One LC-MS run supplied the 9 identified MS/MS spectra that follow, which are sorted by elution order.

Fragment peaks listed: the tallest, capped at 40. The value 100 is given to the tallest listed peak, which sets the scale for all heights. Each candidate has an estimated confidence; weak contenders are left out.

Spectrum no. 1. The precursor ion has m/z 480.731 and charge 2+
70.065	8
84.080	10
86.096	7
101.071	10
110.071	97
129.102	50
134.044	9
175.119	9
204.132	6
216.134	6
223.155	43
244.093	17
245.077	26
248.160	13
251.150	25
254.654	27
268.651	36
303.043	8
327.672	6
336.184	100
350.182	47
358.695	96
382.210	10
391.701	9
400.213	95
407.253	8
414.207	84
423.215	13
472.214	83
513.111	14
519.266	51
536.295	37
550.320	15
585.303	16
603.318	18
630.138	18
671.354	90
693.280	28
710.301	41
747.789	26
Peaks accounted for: [(134.044, "y1+ +D"), (710.301, "y5+"), (251.150, "b2+ +HL"), (407.253, "b3+ +R"), (536.295, "b4+ +E"), (268.651, "b4++"), (350.182, "b5++ +Y"), (414.207, "b6++ +Q"), (244.093, "y2-H2O+"), (245.077, "y2-NH3+"), (693.280, "y5-NH3+"), (519.266, "b4-NH3+"), (223.155, "a2+"), (472.214, "prec-NH3++"), (86.096, "immonium L/I"), (101.071, "immonium Q"), (110.071, "immonium H")]
Putative peptide: HLREYQD, probable
Elemental formula: C41H61N13O14
Explained intensity: 49%
Stretches of unproven order: H1-L2

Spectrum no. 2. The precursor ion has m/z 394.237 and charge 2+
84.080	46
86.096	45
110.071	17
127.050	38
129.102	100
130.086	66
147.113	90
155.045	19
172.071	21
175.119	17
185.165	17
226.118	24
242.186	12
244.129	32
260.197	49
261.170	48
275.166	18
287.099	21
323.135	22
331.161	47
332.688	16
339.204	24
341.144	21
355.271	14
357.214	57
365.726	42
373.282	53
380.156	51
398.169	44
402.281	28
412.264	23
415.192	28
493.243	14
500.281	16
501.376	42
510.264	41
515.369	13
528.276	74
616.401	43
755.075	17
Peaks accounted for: [(147.113, "y1+ +K"), (260.197, "y2+ +I"), (373.282, "y3+ +L"), (501.376, "y4+ +K"), (616.401, "y5+ +D"), (365.726, "y6++ +N"), (172.071, "b2+ +GN"), (287.099, "b3+ +D"), (415.192, "b4+ +K"), (528.276, "b5+ +L"), (129.102, "y1-H2O+"), (130.086, "y1-NH3+"), (242.186, "y2-H2O+"), (355.271, "y3-H2O+"), (357.214, "y6-NH3++"), (155.045, "b2-NH3+"), (398.169, "b4-NH3+"), (510.264, "b5-H2O+"), (500.281, "a5+"), (244.129, "internal-DK"), (84.080, "immonium K-NH3"), (86.096, "immonium L/I")]
Putative peptide: GNDKLIK, confident
Elemental formula: C34H62N10O11
Explained intensity: 68%
Protein: ATP synthase F(1) complex subunit alpha, mitochondrial (Atp5f1a, Q03265)
Protein's organism: Mus musculus
Stretches of unproven order: none

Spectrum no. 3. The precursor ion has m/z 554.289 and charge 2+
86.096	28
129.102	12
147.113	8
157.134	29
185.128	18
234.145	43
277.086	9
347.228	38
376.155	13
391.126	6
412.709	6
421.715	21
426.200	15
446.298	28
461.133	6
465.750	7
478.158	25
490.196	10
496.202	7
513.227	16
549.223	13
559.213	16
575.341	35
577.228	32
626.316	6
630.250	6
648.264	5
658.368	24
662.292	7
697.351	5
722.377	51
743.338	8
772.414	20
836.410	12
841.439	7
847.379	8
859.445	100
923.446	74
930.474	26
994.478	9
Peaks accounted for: [(147.113, "y1+ +K"), (234.145, "y2+ +S"), (347.228, "y3+ +I"), (446.298, "y4+ +V"), (575.341, "y5+ +E"), (722.377, "y6+ +M[+15.9949]"), (836.410, "y7+ +N"), (923.446, "y8+ +S"), (994.478, "y9+ +A"), (185.128, "b2+ +LA"), (662.292, "b6+"), (129.102, "y1-H2O+"), (772.414, "y7-CH4SO+"), (859.445, "y8-CH4SO+"), (697.351, "b7-CH4SO+"), (743.338, "b7-H2O+"), (157.134, "a2+"), (277.086, "internal-M[+15.9949]E"), (376.155, "internal-M[+15.9949]EV"), (391.126, "internal-NM[+15.9949]E"), (478.158, "internal-SNM[+15.9949]E"), (490.196, "internal-NM[+15.9949]EV"), (86.096, "immonium L/I")]
Putative peptide: LASNM[+15.9949]EVISK, confident
Elemental formula: C46H82N12O17S
Explained intensity: 73%
Protein: Myosin-1 (Myh1, Q5SX40)
Protein's organism: Mus musculus
Stretches of unproven order: none

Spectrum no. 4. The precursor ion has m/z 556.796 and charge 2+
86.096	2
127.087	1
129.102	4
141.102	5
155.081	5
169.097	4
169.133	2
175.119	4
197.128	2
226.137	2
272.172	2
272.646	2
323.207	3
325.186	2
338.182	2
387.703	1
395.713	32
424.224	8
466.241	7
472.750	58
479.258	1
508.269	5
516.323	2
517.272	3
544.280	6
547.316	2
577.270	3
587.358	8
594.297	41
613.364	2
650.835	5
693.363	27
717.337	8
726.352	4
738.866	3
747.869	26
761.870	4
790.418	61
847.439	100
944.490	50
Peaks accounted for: [(175.119, "y1+ +R"), (338.182, "y2+ +Y"), (466.241, "y3+ +Q"), (594.297, "y4+ +Q"), (693.363, "y5+ +V"), (790.418, "y6+ +P"), (395.713, "y6++"), (847.439, "y7+ +G"), (424.224, "y7++"), (944.490, "y8+ +P"), (472.750, "y8++"), (508.269, "y9++ +A"), (169.097, "b2+ +PA"), (577.270, "y4-NH3+"), (141.102, "a2+"), (127.087, "internal-PG-CO"), (155.081, "internal-PG"), (169.133, "internal-PV-CO"), (197.128, "internal-PV"), (325.186, "internal-PVQ"), (479.258, "internal-PGPVQ")]
Putative peptide: PAPGPVQQYR, confident
Elemental formula: C50H77N15O14
Explained intensity: 83%
Protein: Collagen alpha-1(XII) chain (Col12a1, Q60847)
Protein's organism: Mus musculus
Stretches of unproven order: none

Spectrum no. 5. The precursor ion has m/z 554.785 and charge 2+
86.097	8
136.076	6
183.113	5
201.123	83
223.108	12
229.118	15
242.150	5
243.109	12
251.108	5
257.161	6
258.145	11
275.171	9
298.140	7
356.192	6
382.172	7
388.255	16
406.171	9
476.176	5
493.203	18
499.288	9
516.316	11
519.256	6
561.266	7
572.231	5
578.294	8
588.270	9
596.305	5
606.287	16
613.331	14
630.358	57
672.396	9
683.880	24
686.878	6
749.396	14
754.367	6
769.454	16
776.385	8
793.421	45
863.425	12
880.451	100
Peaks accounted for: [(275.171, "y2+ +QK"), (388.255, "y3+ +L"), (516.316, "y4+ +Q"), (630.358, "y5+ +N"), (793.421, "y6+ +Y"), (880.451, "y7+ +S"), (229.118, "b2+ +DL"), (257.161, "y2-H2O+"), (258.145, "y2-NH3+"), (499.288, "y4-NH3+"), (613.331, "y5-NH3+"), (863.425, "y7-NH3+"), (298.140, "b3-H2O+"), (201.123, "a2+"), (242.150, "internal-QL"), (243.109, "internal-NQ"), (356.192, "internal-NQL"), (406.171, "internal-YNQ"), (493.203, "internal-SYNQ"), (519.256, "internal-YNQL"), (86.097, "immonium L/I"), (136.076, "immonium Y")]
Putative peptide: DLSYNQLQK, confident
Elemental formula: C48H77N13O17
Explained intensity: 74%
Protein: Fibromodulin (Fmod, P50608)
Protein's organism: Mus musculus
Stretches of unproven order: D1-L2, Q8-K9

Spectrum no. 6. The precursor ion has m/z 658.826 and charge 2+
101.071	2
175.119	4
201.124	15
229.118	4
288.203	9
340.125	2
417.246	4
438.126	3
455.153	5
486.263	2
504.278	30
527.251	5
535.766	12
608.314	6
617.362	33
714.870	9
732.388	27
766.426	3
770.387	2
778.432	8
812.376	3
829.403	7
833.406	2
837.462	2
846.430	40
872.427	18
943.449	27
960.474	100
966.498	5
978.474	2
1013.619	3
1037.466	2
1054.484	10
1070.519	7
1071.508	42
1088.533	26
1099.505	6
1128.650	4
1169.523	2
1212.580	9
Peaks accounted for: [(175.119, "y1+ +R"), (288.203, "y2+ +L"), (417.246, "y3+ +E"), (504.278, "y4+ +S"), (617.362, "y5+ +I"), (732.388, "y6+ +D"), (846.430, "y7+ +N"), (960.474, "y8+ +N"), (1088.533, "y9+ +Q"), (229.118, "b2+ +DL"), (486.263, "y4-H2O+"), (829.403, "y7-NH3+"), (943.449, "y8-NH3+"), (1070.519, "y9-H2O+"), (1071.508, "y9-NH3+"), (535.766, "y9-H2O++"), (201.124, "a2+"), (101.071, "immonium Q")]
Putative peptide: DLQNNDISELR, confident
Elemental formula: C53H89N17O22
Explained intensity: 78%
Protein: Biglycan (Bgn, P28653)
Protein's organism: Mus musculus
Stretches of unproven order: D1-L2

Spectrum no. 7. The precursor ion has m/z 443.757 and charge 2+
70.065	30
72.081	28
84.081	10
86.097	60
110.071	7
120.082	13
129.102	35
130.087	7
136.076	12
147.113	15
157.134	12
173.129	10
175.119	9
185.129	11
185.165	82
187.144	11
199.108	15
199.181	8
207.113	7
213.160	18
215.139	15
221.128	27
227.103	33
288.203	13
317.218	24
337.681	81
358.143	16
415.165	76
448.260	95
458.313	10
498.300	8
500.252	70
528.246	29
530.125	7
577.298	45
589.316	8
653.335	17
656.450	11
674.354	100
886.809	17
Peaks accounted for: [(147.113, "y1+ +K"), (317.218, "y3+ +GI"), (448.260, "y4+ +M"), (577.298, "y5+ +E"), (674.354, "y6+ +P"), (337.681, "y6++"), (213.160, "b2+ +VL"), (129.102, "y1-H2O+"), (130.087, "y1-NH3+"), (185.165, "a2+"), (199.108, "internal-PE-CO"), (227.103, "internal-PE"), (358.143, "internal-PEM"), (415.165, "internal-PEMG"), (528.246, "internal-PEMGI"), (70.065, "immonium P"), (72.081, "immonium V"), (84.081, "immonium K-NH3"), (86.097, "immonium L/I")]
Putative peptide: VLPEMGIK, confident
Elemental formula: C40H71N9O11S
Explained intensity: 73%
Protein: Serine protease inhibitor A3K (Serpina3k, P07759)
Protein's organism: Mus musculus
Stretches of unproven order: V1-L2, G6-I7

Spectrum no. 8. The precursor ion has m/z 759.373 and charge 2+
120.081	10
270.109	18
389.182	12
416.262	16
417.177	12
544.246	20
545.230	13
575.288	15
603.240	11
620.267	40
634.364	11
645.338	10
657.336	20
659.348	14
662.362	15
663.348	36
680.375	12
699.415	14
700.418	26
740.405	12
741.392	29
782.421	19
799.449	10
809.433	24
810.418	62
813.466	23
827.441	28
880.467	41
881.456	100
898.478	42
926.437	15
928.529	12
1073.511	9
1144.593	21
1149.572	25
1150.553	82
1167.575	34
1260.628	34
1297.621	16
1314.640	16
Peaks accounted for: [(620.267, "y6+"), (680.375, "b6+"), (827.441, "b7+ +F"), (898.478, "b8+ +A"), (1167.575, "b11+ +PGD"), (1314.640, "b12+ +F"), (603.240, "y6-NH3+"), (662.362, "b6-H2O+"), (663.348, "b6-NH3+"), (809.433, "b7-H2O+"), (810.418, "b7-NH3+"), (880.467, "b8-H2O+"), (881.456, "b8-NH3+"), (1149.572, "b11-H2O+"), (1150.553, "b11-NH3+"), (575.288, "b11-H2O++"), (1297.621, "b12-NH3+"), (799.449, "a7+"), (270.109, "internal-PGD"), (417.177, "internal-PGDF"), (120.081, "immonium F")]
Putative peptide: QLISTHFAPGDFQG, probable
Elemental formula: C69H100N18O21
Explained intensity: 66%
Protein: Basement membrane-specific heparan sulfate proteoglycan core protein (Hspg2, Q05793)
Protein's organism: Mus musculus
Stretches of unproven order: Q1-H6, P9-D11, Q13-G14

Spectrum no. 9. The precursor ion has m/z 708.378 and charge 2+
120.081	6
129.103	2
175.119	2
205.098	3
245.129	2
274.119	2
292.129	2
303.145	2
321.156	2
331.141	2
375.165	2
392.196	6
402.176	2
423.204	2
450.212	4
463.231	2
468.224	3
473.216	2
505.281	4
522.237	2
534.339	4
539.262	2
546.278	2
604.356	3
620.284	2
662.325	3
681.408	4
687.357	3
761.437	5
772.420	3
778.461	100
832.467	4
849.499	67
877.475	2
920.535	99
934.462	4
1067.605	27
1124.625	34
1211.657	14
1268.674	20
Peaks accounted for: [(175.119, "y1+ +R"), (534.339, "y4+ +FIV"), (681.408, "y5+ +F"), (778.461, "y6+ +P"), (849.499, "y7+ +A"), (920.535, "y8+ +A"), (1067.605, "y9+ +F"), (1124.625, "y10+ +G"), (1211.657, "y11+ +S"), (1268.674, "y12+ +G"), (205.098, "b2+ +FG"), (292.129, "b3+ +S"), (761.437, "y6-NH3+"), (832.467, "y7-NH3+"), (274.119, "b3-H2O+"), (331.141, "b4-H2O+"), (620.284, "b7-H2O+"), (245.129, "internal-PF"), (392.196, "internal-PFF"), (463.231, "internal-APFF"), (505.281, "internal-PFFI"), (120.081, "immonium F")]
Putative peptide: FGSGFAAPFFIVR, confident
Elemental formula: C71H98N16O15
Explained intensity: 90%
Protein: Cytochrome c oxidase subunit 7C, mitochondrial (Cox7c, P17665)
Protein's organism: Mus musculus
Stretches of unproven order: F10-V12

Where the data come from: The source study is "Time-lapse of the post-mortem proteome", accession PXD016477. Species: Mus musculus. Dentaries cleaned, crushed, HCl-demineralised; pellet resuspended in ammonium bicarbonate/DTT/urea, trypsin digested; nano-LC C18 120 min gradient on Q Exactive, DDA top-10, label-free spectral counting. Sample conditions: strain: CBB6F1; material: mandible (dentary); genotype: wild type; treatment: post-mortem at 21 °C; time: 24 h post-mortem. Proteolysis: trypsin. Spectra were acquired on Q Exactive.